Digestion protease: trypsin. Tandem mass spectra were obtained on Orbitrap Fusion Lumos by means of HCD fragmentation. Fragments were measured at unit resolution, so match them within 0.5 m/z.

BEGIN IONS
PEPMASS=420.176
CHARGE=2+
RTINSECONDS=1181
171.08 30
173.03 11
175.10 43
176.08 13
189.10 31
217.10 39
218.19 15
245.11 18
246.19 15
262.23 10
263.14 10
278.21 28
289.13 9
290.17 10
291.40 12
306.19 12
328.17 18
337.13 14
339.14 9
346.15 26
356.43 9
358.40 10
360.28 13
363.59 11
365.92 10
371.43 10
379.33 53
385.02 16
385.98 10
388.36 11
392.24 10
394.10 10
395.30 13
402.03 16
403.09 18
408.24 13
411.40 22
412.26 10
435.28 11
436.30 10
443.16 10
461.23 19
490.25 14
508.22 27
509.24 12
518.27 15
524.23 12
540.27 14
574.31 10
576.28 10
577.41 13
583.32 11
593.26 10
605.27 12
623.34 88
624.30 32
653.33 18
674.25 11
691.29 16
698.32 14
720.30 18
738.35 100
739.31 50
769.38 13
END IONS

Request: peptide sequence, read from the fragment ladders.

The precursor at m/z 420.176 with charge 2+ has a neutral mass of 838.337 Da.

The y ladder begins at 19.018 (water plus a proton) and is read from the C-terminus:
y2 278.21: +259.19 = a gap that may be C + R, or K/Q + M (this step gives no order)
y3 379.33: +101.12 = T
y4 508.22: +128.89 = E
y5 623.34: +115.12 = D
y6 738.35: +115.01 = D
What remains between the final y ion and the whole peptide (MH+)? 100.99 = T

b series, read from the N-terminus, beginning at a proton (1.007):
b2 217.10: +216.09 = a gap that may be C + L/I, or D + T, or E + S (this step gives no order)
b4 461.23: +244.13 = a gap that may be D + E, or F + P, or L/I + M, or M(+15.99) + P (this step gives no order)
From the last b ion to the whole peptide (MH+, less water): 360.10 = a gap of unknown composition

Partial sequence: TDDET[259.19].

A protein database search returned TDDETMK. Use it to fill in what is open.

Gap 259.19 -> MK (259.135)
The whole peptide comes to 838.338 Da, against 838.337 measured.

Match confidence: 0.98
Ions assigned: y6 738.35 | y5 623.34 | y3 379.33 | y6+i 739.31 | b2 217.10 | y5+i 624.30 | a2 189.10 | y2 278.21 | y4 508.22 | precursor-H2O²⁺ 411.40 | b4 461.23 | y6-H2O 720.30 | y4-H2O 490.25 | y4+i 509.24 | y5-H2O 605.27 | b4-H2O 443.16